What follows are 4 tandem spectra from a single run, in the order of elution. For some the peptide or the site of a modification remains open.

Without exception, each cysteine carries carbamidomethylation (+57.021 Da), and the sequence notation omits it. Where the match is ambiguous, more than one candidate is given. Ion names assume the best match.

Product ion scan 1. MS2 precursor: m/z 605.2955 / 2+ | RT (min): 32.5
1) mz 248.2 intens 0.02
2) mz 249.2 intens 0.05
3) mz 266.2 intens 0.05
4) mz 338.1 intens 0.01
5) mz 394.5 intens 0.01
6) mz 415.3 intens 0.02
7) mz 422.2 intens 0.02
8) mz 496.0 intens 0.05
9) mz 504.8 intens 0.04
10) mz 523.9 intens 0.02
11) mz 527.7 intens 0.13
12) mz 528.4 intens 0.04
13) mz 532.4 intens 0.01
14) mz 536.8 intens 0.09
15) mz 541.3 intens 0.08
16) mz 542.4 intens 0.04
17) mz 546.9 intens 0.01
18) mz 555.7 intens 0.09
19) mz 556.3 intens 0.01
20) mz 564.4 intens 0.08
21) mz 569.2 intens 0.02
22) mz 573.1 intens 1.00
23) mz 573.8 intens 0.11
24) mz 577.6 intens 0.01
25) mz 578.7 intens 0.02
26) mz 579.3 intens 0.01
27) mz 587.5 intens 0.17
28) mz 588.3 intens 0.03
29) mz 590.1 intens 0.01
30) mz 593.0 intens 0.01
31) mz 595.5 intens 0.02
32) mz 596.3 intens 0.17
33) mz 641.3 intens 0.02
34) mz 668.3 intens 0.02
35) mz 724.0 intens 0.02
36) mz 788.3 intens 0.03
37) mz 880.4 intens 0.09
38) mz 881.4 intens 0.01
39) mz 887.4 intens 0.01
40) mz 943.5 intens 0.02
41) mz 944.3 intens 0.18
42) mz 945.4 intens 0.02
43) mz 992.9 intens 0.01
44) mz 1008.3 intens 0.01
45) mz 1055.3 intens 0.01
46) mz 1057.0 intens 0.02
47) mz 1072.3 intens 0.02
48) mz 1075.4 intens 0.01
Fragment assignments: nothing assigned
Candidate: no confident match

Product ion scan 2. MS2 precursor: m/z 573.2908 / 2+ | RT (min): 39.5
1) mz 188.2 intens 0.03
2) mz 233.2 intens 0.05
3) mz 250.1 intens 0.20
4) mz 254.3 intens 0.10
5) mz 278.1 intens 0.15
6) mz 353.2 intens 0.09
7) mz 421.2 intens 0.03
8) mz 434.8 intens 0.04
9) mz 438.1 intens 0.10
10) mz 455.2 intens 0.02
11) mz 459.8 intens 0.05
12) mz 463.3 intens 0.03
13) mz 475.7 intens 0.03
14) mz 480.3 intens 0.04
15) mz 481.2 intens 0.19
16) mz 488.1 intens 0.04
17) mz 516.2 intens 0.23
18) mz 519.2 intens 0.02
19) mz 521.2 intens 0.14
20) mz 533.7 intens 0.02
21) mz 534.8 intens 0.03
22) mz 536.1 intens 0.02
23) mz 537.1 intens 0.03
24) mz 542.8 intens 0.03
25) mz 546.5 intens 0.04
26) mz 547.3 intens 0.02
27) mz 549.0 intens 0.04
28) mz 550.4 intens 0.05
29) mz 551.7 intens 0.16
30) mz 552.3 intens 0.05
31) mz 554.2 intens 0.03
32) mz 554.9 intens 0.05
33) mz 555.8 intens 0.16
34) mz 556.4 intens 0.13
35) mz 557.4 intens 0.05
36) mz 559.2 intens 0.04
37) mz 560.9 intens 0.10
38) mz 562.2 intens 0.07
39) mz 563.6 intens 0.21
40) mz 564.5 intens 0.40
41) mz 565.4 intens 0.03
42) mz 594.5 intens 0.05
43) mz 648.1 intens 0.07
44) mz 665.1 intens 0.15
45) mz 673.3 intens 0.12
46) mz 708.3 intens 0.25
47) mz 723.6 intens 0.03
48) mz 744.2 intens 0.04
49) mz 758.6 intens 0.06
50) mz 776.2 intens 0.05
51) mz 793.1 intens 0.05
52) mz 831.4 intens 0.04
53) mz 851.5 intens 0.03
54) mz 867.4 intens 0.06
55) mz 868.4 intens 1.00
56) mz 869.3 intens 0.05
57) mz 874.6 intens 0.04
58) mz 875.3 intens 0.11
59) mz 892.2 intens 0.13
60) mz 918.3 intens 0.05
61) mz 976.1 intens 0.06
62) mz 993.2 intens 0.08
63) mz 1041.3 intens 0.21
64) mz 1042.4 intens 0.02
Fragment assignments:
y(2) +TK(+6)	254.3
y(3) +V	353.2
y(4) +Q	481.2
y(6) +NI	708.3
y(7) +C	868.4
y(8)++ +Y	516.2
b(2) +NY	278.1
b(3) +C	438.1
b(5) +NI	665.1
b(6) +Q	793.1
b(7) +V	892.2
y(4)-H2O	463.3
b(3)-NH3	421.2
b(5)-NH3	648.1
b(6)-NH3	776.2
b(7)-NH3	875.3
a(2)	250.1
prec-H2O++	564.5
y(7) M+1	869.3
Candidate: NYCNIQVTK(+6), 99%
Mods: a heavy SILAC label on K9
Calculated mass: 1144.5642 Da
Precursor error: +2.5 ppm

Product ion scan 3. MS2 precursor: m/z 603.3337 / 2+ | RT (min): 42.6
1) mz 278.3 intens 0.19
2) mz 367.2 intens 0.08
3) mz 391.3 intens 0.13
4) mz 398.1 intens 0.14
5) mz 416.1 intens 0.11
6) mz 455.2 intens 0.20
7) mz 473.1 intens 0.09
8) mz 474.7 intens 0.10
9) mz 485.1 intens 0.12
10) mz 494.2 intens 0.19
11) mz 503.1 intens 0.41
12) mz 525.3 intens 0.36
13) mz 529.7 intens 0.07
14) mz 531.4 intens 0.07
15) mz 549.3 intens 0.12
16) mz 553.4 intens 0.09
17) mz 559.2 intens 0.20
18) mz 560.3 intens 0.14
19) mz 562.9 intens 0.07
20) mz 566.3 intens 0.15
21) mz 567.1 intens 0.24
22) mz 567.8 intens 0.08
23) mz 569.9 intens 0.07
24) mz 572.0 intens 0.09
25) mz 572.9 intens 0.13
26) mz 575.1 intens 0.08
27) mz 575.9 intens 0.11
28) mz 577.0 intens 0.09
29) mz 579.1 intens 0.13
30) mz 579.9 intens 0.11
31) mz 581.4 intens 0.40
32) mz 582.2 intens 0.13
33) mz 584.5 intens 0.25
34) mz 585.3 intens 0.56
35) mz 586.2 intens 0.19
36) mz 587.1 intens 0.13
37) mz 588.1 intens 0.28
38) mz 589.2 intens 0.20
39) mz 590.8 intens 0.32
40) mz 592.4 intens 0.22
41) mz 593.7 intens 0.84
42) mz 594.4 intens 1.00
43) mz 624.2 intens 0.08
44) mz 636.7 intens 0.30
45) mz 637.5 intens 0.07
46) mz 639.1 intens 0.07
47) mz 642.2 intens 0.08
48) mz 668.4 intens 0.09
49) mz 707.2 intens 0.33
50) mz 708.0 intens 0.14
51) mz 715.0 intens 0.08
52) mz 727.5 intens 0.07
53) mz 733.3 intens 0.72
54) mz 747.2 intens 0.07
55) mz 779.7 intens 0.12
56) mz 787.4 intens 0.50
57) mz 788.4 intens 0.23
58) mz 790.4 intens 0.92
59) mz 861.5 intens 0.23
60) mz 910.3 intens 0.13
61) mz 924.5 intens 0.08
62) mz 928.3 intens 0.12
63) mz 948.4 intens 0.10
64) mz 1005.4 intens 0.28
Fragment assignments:
y(2) +PR(+6)	278.3
y(3) +L	391.3
y(5) +GT	549.3
y(7) +PS	733.3
y(7)++	367.2
y(8) +G	790.4
y(9) +A	861.5
y(10) +S	948.4
y(10)++	474.7
y(11) +G	1005.4
y(11)++	503.1
b(5)	416.1
b(6) +G	473.1
b(11)	928.3
y(5)-H2O	531.4
b(5)-H2O	398.1
b(6)-H2O	455.2
prec-H2O++	594.4
Candidate: SLGSAGPSGTLPR(+6), 99%
Mods: a heavy SILAC label on R13
Calculated mass: 1204.6507 Da
Precursor error: +1.8 ppm

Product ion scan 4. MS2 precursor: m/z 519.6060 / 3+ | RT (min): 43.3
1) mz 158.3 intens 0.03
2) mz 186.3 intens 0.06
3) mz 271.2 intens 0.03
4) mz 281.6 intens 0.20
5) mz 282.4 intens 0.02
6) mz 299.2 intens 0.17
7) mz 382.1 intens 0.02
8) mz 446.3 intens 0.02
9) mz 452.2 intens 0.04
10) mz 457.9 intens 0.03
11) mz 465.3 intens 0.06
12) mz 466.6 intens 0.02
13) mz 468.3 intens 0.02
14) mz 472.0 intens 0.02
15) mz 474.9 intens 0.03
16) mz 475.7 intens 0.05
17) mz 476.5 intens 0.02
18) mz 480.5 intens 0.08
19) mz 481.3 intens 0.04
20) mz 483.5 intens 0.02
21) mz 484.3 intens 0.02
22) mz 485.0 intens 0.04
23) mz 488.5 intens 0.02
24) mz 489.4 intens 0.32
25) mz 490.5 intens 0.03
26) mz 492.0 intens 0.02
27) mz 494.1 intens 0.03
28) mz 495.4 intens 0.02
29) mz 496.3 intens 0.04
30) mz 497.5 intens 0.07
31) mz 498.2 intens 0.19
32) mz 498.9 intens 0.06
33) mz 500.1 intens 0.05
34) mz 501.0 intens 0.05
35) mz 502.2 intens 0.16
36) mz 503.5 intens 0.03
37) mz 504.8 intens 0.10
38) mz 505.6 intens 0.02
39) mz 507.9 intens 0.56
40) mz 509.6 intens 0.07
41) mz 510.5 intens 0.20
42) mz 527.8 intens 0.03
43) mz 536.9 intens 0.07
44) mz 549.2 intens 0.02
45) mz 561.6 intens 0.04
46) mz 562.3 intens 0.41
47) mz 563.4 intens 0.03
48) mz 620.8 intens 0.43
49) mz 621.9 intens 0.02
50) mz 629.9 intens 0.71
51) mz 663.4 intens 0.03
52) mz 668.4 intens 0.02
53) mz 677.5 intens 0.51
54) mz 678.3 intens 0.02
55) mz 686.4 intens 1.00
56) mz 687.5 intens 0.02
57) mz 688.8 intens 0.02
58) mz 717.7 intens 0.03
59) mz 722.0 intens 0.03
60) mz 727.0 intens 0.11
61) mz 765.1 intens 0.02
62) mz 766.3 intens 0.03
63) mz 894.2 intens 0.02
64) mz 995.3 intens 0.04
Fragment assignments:
y(4)	465.3
y(5) +P	562.3
y(5)++	281.6
y(6) +T	663.4
y(10)++	536.9
y(11)++ +W	629.9
y(12)++ +L	686.4
y(13)++ +A	722.0
b(2) +NA	186.3
b(3) +L	299.2
b(9)++	498.2
y(11)-H2O++	620.8
y(12)-H2O++	677.5
b(9)-H2O++	489.4
a(3)	271.2
y(5) M+1	563.4
Candidate: NALWHTGNTPGQVR(+6), 99%
Mods: a heavy SILAC label on R14
Calculated mass: 1555.7951 Da
Precursor error: +0.7 ppm

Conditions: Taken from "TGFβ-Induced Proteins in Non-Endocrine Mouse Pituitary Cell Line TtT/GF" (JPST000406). The sample derives from Mus musculus. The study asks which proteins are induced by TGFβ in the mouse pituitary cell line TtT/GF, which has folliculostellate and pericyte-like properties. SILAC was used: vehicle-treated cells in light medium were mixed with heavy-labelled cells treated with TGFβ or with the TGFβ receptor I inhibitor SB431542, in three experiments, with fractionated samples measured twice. Conditions of this sample: strain: TtT/GF; material: cultured cells; silac mix: vehicle (light) and TGFβ (heavy); fraction: fraction 19. Protease for the digest: trypsin. The measurements were made on LTQ Orbitrap. The fragment scans are low resolution (about ±0.5 m/z).